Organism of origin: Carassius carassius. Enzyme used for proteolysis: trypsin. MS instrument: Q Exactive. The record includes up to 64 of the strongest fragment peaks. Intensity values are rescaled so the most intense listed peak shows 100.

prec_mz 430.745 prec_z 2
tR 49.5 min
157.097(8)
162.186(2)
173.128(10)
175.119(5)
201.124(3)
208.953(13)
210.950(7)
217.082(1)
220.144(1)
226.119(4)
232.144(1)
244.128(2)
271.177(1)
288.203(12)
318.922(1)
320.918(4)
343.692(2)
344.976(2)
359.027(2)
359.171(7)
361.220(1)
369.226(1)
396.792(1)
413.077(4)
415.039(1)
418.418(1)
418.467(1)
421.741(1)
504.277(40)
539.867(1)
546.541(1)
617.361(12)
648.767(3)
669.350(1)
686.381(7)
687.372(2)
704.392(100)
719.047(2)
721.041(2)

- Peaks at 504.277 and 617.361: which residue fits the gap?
  Taking the difference yields 113.084, in agreement with leucine or isoleucine (L/I), residue mass 113.084.

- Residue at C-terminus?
  It is arginine (R).

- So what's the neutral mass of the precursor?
  859.475 Da [(m/z − 1.00728) × 2].

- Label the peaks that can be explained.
  175.119 → y1 +R
504.277 → y4 +N[Deamidated]LT
617.361 → y5 +L
704.392 → y6 +S
157.097 → b2 +GV
244.128 → b3 +S
687.372 → y6-NH3
343.692 → y6-H2O++
226.119 → b3-H2O
669.350 → b7-NH3
421.741 → parent-H2O++
173.128 → internal SL-CO
201.124 → internal SL

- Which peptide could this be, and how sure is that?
  GVSLN[Deamidated]LTR
Confidence in the match: good